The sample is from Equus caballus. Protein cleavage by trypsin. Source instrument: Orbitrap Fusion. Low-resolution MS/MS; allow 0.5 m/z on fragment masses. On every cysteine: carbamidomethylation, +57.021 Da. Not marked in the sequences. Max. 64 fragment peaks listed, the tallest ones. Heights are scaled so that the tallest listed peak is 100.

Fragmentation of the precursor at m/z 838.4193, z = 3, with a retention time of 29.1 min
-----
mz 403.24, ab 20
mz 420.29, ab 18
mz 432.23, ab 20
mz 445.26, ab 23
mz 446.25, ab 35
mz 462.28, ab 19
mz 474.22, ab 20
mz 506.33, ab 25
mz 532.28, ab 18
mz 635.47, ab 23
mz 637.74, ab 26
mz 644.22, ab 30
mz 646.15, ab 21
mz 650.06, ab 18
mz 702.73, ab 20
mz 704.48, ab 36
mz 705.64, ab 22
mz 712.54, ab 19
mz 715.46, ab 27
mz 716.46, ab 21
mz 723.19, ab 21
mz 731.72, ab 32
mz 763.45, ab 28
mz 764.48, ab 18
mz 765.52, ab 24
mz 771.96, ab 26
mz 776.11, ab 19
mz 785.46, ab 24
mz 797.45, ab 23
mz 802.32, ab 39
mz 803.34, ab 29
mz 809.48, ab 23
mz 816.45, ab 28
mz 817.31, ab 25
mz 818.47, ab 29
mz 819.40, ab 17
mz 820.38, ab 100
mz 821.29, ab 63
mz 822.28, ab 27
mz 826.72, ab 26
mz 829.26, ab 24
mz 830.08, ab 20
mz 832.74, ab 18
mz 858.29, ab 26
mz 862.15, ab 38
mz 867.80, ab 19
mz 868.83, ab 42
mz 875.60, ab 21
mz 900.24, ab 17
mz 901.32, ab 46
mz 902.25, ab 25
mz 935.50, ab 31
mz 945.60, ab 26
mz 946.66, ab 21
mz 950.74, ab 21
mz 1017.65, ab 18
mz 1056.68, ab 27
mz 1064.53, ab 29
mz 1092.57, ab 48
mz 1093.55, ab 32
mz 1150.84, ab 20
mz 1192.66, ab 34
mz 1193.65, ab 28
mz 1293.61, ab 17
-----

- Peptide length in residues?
  22 residues long.

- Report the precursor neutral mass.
  Take the m/z, subtract 1.00728, multiply what remains by 3, and you get 2512.236 Da.

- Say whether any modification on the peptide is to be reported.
  The answer is no.

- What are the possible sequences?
  #1 SRAEAEAWYQTKFETLQAQAGK (firm, 99%)

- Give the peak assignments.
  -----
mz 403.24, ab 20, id y4
mz 420.29, ab 18, id unknown
mz 432.23, ab 20, id unknown
mz 445.26, ab 23, id unknown
mz 446.25, ab 35, id unknown
mz 462.28, ab 19, id unknown
mz 474.22, ab 20, id y5
mz 506.33, ab 25, id unknown
mz 532.28, ab 18, id unknown
mz 635.47, ab 23, id unknown
mz 637.74, ab 26, id unknown
mz 644.22, ab 30, id b6
mz 646.15, ab 21, id unknown
mz 650.06, ab 18, id unknown
mz 702.73, ab 20, id unknown
mz 704.48, ab 36, id b18^3
mz 705.64, ab 22, id unknown
mz 712.54, ab 19, id unknown
mz 715.46, ab 27, id y7 or b7
mz 716.46, ab 21, id unknown
mz 723.19, ab 21, id unknown
mz 731.72, ab 32, id unknown
mz 763.45, ab 28, id unknown
mz 764.48, ab 18, id unknown
mz 765.52, ab 24, id unknown
mz 771.96, ab 26, id unknown
mz 776.11, ab 19, id b13-H2O^2
mz 785.46, ab 24, id unknown
mz 797.45, ab 23, id unknown
mz 802.32, ab 39, id unknown
mz 803.34, ab 29, id unknown
mz 809.48, ab 23, id unknown
mz 816.45, ab 28, id y8
mz 817.31, ab 25, id unknown
mz 818.47, ab 29, id unknown
mz 819.40, ab 17, id unknown
mz 820.38, ab 100, id unknown
mz 821.29, ab 63, id unknown
mz 822.28, ab 27, id unknown
mz 826.72, ab 26, id unknown
mz 829.26, ab 24, id unknown
mz 830.08, ab 20, id unknown
mz 832.74, ab 18, id parent-H2O^3
mz 858.29, ab 26, id unknown
mz 862.15, ab 38, id unknown
mz 867.80, ab 19, id unknown
mz 868.83, ab 42, id unknown
mz 875.60, ab 21, id unknown
mz 900.24, ab 17, id y15^2 or b15^2
mz 901.32, ab 46, id b8
mz 902.25, ab 25, id b8 13C
mz 935.50, ab 31, id y16^2
mz 945.60, ab 26, id y9
mz 946.66, ab 21, id unknown
mz 950.74, ab 21, id unknown
mz 1017.65, ab 18, id unknown
mz 1056.68, ab 27, id unknown
mz 1064.53, ab 29, id b9
mz 1092.57, ab 48, id y10
mz 1093.55, ab 32, id y10 13C
mz 1150.84, ab 20, id unknown
mz 1192.66, ab 34, id b10
mz 1193.65, ab 28, id b10 13C
mz 1293.61, ab 17, id b11
-----